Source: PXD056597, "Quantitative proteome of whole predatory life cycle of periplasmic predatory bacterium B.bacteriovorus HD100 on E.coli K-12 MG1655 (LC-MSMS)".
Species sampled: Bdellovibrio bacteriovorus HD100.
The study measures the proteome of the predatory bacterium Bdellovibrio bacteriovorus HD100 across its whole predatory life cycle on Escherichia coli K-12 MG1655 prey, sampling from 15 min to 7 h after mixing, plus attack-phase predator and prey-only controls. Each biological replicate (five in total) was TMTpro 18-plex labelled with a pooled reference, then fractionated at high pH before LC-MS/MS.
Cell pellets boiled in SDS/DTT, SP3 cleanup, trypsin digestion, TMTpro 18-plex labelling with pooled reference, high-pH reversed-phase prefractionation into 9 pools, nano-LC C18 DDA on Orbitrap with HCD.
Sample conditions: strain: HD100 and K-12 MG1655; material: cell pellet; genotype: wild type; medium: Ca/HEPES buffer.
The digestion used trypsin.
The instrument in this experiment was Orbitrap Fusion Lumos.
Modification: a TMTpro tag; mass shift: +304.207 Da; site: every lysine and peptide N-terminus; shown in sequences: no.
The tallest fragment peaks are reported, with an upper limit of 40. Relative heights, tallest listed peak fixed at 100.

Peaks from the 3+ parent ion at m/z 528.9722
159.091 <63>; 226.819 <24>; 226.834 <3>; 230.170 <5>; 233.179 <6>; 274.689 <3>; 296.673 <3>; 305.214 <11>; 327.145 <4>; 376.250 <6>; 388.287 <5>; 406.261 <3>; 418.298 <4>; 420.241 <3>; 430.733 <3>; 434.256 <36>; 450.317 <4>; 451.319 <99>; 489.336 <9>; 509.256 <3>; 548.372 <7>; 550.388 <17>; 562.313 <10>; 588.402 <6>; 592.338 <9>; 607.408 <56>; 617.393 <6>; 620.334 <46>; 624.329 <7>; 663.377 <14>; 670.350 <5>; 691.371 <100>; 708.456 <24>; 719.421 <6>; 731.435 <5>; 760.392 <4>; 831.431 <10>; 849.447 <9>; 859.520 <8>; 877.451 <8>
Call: EWAWTGVK
Estimated confidence: firm
Precursor mass error: -0.6 ppm; Share of listed intensity explained: 75%; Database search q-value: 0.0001; Source protein: Uncharacterized protein (Bd0276, Q6MR25)
Marked peaks:
159.09 imm W
305.21 whole tag
406.26 a1
434.26 b1
451.32 y1
550.39 y2
592.34 a2
607.41 y3
620.33 b2
663.38 a3
691.37 b3
708.46 y4
877.45 b4